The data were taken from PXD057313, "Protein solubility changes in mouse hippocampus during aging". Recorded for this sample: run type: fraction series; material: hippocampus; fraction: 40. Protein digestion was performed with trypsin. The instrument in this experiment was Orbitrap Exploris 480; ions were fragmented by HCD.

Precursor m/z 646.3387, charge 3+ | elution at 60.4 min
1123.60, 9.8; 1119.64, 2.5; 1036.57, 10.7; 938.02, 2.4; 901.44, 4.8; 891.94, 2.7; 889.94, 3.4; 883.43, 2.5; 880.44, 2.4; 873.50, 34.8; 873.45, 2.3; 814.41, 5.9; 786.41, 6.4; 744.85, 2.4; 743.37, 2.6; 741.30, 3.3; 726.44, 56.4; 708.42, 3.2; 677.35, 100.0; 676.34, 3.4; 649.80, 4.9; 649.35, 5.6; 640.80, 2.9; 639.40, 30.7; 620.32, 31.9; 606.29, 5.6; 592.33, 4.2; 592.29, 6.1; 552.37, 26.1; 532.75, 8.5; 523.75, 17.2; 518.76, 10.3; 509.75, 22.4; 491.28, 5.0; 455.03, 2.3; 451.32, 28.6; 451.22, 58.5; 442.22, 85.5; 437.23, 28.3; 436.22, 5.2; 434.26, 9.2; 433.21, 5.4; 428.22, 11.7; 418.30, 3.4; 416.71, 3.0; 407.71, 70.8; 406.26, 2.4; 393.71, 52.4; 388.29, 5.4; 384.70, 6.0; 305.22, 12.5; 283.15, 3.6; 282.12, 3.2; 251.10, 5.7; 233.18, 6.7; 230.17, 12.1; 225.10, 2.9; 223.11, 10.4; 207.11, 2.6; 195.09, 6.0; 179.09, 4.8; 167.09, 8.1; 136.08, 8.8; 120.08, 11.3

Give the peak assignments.
y1 +K[TMTpro] 451.32 | y2 +T 552.37 | y3 +S 639.40 | y4 +S 726.44 | y5 +F 873.50 | y6 +Y 1036.57 | y7 +S 1123.60 | b1 +[TMTpro]-E 434.26 | b2 +G 491.28 | b3 +E 620.32 | b4 +G 677.35 | b5 +H 814.41 | b5++ 407.71 | b6 +S 901.44 | b6++ 451.22 | b7++ +Y 532.75 | b8++ +F 606.29 | b9++ +S 649.80 | y4-H2O 708.42 | y11-H2O++ 743.37 | b6-H2O 883.43 | b6-H2O++ 442.22 | b7-H2O++ 523.75 | b9-H2O++ 640.80 | a1 406.26 | a3 592.33 | a4 649.35 | a5 786.41 | int GH-CO 167.09 | int GH 195.09 | int SY-CO 223.11 | int HS 225.10 | int SY 251.10 | int GHS 282.12 | F immonium 120.08 | Y immonium 136.08 | whole tag 305.22

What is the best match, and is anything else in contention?
[TMTpro]-EGEGHSYFSSTK[TMTpro]
Confidence: almost certain, 99%

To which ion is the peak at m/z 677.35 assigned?
What appears at m/z 677.35 is b4, namely the first 4 residues (EGEG), charge 1+.

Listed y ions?
y1, y2, y3, y4, y5, y6 and y7.

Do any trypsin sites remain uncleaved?
Missed sites: 0.